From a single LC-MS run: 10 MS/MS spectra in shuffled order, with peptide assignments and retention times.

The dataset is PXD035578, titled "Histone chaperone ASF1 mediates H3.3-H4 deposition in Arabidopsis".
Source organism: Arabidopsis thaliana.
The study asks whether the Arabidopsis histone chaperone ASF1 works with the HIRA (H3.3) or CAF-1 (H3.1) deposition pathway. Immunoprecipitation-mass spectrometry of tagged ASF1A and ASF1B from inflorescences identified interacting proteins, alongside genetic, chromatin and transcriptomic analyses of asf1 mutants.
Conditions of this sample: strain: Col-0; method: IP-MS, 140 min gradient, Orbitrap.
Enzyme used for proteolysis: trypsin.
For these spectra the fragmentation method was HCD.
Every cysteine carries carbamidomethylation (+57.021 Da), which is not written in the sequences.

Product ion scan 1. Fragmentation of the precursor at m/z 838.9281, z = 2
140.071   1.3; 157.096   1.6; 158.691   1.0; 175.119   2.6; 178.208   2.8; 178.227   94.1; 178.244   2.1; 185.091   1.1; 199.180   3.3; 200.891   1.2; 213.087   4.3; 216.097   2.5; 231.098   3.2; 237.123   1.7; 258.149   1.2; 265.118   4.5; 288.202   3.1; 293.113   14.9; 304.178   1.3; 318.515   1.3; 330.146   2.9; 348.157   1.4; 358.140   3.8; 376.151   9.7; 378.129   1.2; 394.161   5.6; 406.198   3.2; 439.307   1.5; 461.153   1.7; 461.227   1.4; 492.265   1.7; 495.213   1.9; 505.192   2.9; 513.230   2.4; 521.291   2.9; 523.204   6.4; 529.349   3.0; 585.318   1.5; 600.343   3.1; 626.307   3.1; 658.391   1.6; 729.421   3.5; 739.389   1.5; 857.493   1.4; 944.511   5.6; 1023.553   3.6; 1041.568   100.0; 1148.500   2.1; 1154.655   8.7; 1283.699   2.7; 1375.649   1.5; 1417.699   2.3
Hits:
* ETYEIPSQAELIQR, 99%
Peak assignments:
y1: 175.119
y4: 529.349
y5: 658.391
y6: 729.421
y7: 857.493
y8: 944.511
y9: 1041.568
y9^2+: 521.291
y10: 1154.655
y11: 1283.699
b2: 231.098
b3: 394.161
b4: 523.204
b10: 1148.500
y9-H2O: 1023.553
b2-H2O: 213.087
b3-H2O: 376.151
b4-H2O: 505.192
a4: 495.213
internal-PS-CO: 157.096
internal-PS: 185.091
internal-SQ: 216.097
internal-TY-CO: 237.123
internal-TY: 265.118
internal-YE: 293.113
internal-YEI: 406.198
internal-PSQAE: 513.230
Elution time: 79.6 minutes

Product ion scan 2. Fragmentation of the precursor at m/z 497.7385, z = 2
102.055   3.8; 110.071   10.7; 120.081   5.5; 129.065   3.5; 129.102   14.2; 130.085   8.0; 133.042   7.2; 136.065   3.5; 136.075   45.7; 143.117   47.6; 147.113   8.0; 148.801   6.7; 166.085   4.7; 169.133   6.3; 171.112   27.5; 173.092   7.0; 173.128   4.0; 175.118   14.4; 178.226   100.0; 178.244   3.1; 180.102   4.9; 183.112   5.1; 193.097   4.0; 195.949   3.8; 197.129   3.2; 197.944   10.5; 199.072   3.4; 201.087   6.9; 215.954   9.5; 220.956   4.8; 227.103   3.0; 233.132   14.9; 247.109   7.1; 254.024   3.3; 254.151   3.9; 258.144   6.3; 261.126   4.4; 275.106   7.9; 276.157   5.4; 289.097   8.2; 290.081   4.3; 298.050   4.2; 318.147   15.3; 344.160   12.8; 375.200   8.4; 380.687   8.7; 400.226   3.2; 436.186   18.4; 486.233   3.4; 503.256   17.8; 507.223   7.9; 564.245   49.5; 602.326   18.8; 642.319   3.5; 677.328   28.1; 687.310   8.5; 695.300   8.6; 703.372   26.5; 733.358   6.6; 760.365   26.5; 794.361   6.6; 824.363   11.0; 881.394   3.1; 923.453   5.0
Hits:
* AVM(+15.99)IGACEK, 99%
Peak assignments:
y1: 147.113
y2: 276.157
y3: 436.186
y4: 507.223
y5: 564.245
y6: 677.328
y7: 824.363
b2: 171.112
b3: 318.147
y1-H2O: 129.102
y1-NH3: 130.085
y2-H2O: 258.144
y7-CH4SO: 760.365
b3-CH4SO: 254.151
a2: 143.117
internal-GAC: 289.097
imm(E): 102.055
imm(C(cam)): 133.042
Likely also present: AGYTVQAER (2+, m/z 497.75): b2 129.065, y1 175.118, y3 375.200, y4 503.256, y5 602.326, y6 703.372, y8 923.453
Elution time: 18.9 minutes

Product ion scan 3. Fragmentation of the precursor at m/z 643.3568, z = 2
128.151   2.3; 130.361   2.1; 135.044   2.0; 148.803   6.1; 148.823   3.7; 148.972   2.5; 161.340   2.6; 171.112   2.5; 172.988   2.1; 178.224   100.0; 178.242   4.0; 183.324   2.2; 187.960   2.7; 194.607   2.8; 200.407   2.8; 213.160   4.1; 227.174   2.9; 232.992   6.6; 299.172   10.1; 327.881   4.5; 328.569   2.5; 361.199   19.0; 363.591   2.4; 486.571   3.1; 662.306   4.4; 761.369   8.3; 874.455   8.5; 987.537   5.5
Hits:
* LGQLLVWDWR, 99%
Peak assignments:
y2: 361.199
y4: 662.306
y5: 761.369
y6: 874.455
y7: 987.537
b2: 171.112
b3: 299.172
Elution time: 121.3 minutes

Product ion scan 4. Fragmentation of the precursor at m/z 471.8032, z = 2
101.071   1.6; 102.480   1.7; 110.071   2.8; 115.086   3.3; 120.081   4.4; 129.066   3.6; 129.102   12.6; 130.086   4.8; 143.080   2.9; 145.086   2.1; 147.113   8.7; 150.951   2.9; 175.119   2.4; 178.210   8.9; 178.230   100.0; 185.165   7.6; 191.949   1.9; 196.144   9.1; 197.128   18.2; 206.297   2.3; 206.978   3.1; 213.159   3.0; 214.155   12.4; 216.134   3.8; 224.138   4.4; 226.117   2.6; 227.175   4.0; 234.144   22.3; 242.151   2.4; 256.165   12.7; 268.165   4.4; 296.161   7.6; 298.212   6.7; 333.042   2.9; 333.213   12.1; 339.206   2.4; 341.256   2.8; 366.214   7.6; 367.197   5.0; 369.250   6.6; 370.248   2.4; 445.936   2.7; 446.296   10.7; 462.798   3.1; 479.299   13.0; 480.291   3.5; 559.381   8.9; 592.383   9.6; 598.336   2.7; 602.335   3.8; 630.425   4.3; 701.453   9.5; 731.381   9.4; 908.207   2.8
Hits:
* QLAALLVSK, 99%
Peak assignments:
y1: 147.113
y2: 234.144
y3: 333.213
y4: 446.296
y5: 559.381
y6: 630.425
y7: 701.453
b2: 242.151
y1-H2O: 129.102
y1-NH3: 130.086
y2-H2O: 216.134
b2-H2O: 224.138
b3-NH3: 296.161
b4-H2O: 366.214
b4-NH3: 367.197
b5-H2O: 479.299
b6-H2O: 592.383
a1: 101.071
a2: 214.155
precursor-H2O^2+: 462.798
internal-LAA: 256.165
internal-ALL: 298.212
internal-LAAL: 369.250
Elution time: 64.6 minutes

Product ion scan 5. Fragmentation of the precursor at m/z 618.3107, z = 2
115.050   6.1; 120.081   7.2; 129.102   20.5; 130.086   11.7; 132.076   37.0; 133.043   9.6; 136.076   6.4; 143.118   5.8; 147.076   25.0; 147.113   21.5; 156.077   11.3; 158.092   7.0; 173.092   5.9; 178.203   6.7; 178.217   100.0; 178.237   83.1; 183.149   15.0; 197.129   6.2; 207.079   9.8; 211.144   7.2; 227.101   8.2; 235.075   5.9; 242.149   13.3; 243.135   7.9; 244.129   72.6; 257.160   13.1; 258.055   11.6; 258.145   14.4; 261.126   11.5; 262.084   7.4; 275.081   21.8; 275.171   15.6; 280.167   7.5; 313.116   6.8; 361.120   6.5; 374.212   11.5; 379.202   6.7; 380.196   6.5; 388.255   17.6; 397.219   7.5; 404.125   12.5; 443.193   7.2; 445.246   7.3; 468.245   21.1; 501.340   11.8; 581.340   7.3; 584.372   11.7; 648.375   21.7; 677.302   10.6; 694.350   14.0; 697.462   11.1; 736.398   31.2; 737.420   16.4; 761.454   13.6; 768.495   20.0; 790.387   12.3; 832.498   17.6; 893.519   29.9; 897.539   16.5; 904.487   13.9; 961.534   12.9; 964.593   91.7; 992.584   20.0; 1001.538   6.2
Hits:
* NCEALM(+15.99)LLQK, 99%
Peak assignments:
y1: 147.113
y2: 275.171
y3: 388.255
y4: 501.340
y5: 648.375
y6: 761.454
y7: 832.498
y8: 961.534
b2: 275.081
b3: 404.125
y1-H2O: 129.102
y1-NH3: 130.086
y2-H2O: 257.160
y2-NH3: 258.145
y6-CH4SO: 697.462
y7-CH4SO: 768.495
y8-CH4SO: 897.539
b2-NH3: 258.055
imm(C(cam)): 133.043
Elution time: 69.1 minutes

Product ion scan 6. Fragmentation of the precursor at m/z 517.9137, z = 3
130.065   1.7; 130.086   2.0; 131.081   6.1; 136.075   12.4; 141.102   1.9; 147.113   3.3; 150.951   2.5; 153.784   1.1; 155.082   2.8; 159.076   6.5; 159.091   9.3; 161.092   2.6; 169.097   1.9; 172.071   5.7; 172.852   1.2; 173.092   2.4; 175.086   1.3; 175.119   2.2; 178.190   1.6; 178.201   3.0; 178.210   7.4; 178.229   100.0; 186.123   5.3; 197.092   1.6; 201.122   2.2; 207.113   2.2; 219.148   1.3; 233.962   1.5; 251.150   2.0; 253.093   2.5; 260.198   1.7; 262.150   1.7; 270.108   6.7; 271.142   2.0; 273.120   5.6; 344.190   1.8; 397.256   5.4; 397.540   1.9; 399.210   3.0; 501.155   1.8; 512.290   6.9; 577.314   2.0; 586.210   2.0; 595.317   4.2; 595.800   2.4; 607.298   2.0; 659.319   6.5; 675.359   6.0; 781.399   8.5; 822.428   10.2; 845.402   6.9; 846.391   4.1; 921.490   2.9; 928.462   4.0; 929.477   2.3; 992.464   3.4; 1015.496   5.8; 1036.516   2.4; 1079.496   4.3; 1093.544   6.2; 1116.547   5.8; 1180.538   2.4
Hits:
* TGNVTSFWM(+15.99)DHIK, 99%
Peak assignments:
y1: 147.113
y2: 260.198
y3: 397.256
y4: 512.290
y5: 659.319
y6: 845.402
y7: 992.464
y8: 1079.496
y9: 1180.538
b2: 159.076
b3: 273.120
y1-NH3: 130.086
y5-CH4SO: 595.317
y6-CH4SO: 781.399
y7-CH4SO: 928.462
y8-CH4SO: 1015.496
y9-CH4SO: 1116.547
a2: 131.081
internal-GNV: 271.142
internal-WM(+15.99)DH: 586.210
imm(W): 159.091
Elution time: 72.2 minutes

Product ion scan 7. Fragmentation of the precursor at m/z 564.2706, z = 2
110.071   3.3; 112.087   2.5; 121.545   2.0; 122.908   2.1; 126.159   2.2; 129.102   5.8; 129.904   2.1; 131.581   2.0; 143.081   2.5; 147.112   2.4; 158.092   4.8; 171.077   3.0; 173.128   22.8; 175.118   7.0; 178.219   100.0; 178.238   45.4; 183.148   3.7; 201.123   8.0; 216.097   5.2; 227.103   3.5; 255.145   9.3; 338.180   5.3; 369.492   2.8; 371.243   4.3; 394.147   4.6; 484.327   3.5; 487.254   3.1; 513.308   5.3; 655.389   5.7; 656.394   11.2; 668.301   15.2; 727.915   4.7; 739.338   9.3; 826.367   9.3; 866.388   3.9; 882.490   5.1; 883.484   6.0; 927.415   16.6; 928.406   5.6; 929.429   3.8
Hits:
* SITSAGGSEYR, 99%
Peak assignments:
y1: 175.118
y2: 338.180
y6: 668.301
y7: 739.338
y8: 826.367
y9: 927.415
b2: 201.123
y1-NH3: 158.092
a2: 173.128
internal-SAG: 216.097
imm(R-NH3): 112.087
Elution time: 20.7 minutes

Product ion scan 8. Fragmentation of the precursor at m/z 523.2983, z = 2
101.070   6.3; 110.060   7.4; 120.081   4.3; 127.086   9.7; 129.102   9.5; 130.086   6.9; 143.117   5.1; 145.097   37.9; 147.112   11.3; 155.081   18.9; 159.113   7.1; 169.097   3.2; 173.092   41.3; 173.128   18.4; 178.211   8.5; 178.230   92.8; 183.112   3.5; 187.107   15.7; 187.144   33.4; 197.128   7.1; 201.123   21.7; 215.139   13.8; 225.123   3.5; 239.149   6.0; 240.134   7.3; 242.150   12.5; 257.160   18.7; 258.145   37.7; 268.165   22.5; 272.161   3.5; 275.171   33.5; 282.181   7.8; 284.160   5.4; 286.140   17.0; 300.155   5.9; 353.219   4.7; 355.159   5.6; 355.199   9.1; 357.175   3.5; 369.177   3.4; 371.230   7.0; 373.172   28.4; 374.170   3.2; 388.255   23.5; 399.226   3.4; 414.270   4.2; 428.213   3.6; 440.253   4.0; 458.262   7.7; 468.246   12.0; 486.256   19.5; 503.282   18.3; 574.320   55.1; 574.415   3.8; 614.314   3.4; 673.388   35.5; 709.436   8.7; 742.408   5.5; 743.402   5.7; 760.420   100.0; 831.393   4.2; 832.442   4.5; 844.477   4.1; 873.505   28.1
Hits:
* ATLSVADIQK, 99%
Peak assignments:
y1: 147.112
y2: 275.171
y3: 388.255
y4: 503.282
y5: 574.320
y6: 673.388
y7: 760.420
y8: 873.505
b2: 173.092
y1-H2O: 129.102
y1-NH3: 130.086
y2-H2O: 257.160
y2-NH3: 258.145
y3-NH3: 371.230
y4-NH3: 486.256
y7-H2O: 742.408
b2-H2O: 155.081
b3-H2O: 268.165
b4-H2O: 355.199
a2: 145.097
internal-SV-CO: 159.113
internal-SV-H2O: 169.097
internal-LS-CO: 173.128
internal-LS-H2O: 183.112
internal-SV: 187.107
internal-TL-CO: 187.144
internal-TL-H2O: 197.128
internal-LS: 201.123
internal-TL: 215.139
internal-IQ: 242.150
internal-VAD: 286.140
internal-ADI: 300.155
internal-DIQ: 357.175
internal-SVAD: 373.172
internal-VADI: 399.226
internal-ADIQ: 428.213
imm(Q): 101.070
Elution time: 49.5 minutes

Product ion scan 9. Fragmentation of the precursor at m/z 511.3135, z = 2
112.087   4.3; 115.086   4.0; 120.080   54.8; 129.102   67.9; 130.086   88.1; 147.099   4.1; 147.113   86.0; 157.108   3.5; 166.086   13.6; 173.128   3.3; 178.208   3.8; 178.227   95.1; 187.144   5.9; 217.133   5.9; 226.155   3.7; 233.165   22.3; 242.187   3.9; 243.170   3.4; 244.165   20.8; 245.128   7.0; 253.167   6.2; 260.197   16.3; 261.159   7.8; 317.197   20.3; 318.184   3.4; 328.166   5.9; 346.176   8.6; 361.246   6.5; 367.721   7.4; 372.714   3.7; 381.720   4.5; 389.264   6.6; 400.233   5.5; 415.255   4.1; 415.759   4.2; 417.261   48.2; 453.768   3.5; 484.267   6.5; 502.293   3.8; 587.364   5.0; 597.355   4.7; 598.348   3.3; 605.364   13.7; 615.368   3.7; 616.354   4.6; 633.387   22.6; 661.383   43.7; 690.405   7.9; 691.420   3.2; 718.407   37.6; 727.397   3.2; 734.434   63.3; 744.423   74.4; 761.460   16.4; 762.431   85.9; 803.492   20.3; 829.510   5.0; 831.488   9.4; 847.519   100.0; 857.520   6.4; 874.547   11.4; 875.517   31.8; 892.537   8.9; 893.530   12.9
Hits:
* FLRPFTLK, 99%
Peak assignments:
y1: 147.113
y2: 260.197
y3: 361.246
y5: 605.364
y6: 761.460
y7: 874.547
b2: 261.159
b3: 417.261
b5: 661.383
b6: 762.431
b6^2+: 381.720
b7: 875.517
y1-H2O: 129.102
y1-NH3: 130.086
y2-H2O: 242.187
y2-NH3: 243.170
y5-H2O: 587.364
y7-NH3: 857.520
b3-NH3: 400.233
b6-H2O: 744.423
b6-H2O^2+: 372.714
a2: 233.165
a3: 389.264
a5: 633.387
a6: 734.434
a7: 847.519
internal-PF-CO: 217.133
internal-PF: 245.128
internal-PFT-H2O: 328.166
internal-PFT: 346.176
imm(R-NH3): 112.087
imm(F): 120.080
Elution time: 63.1 minutes

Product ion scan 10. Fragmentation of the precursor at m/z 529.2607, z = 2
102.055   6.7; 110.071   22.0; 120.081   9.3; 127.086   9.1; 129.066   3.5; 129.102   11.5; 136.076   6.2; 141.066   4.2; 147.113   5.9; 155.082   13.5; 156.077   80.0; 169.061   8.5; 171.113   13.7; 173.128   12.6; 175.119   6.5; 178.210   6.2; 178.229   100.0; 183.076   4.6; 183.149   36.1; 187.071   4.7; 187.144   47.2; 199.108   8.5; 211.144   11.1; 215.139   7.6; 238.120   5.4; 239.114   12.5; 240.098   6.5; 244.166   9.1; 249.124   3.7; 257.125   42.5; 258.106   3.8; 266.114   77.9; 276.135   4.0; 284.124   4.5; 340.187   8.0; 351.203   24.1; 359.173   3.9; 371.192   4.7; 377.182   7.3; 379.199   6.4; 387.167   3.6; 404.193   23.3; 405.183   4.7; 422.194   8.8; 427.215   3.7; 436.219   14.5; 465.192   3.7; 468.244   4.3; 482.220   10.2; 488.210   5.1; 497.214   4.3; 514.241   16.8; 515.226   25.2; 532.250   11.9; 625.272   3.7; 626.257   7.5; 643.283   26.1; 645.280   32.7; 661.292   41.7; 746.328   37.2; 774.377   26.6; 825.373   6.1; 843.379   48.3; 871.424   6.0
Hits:
* TLPTYFCR, 99%
Peak assignments:
y1: 175.119
y3: 482.220
y4: 645.280
y5: 746.328
y6: 843.379
y6^2+: 422.194
b2: 215.139
y3-NH3: 465.192
y6-H2O: 825.373
a2: 187.144
imm(F): 120.081
imm(Y): 136.076
Elution time: 60.1 minutes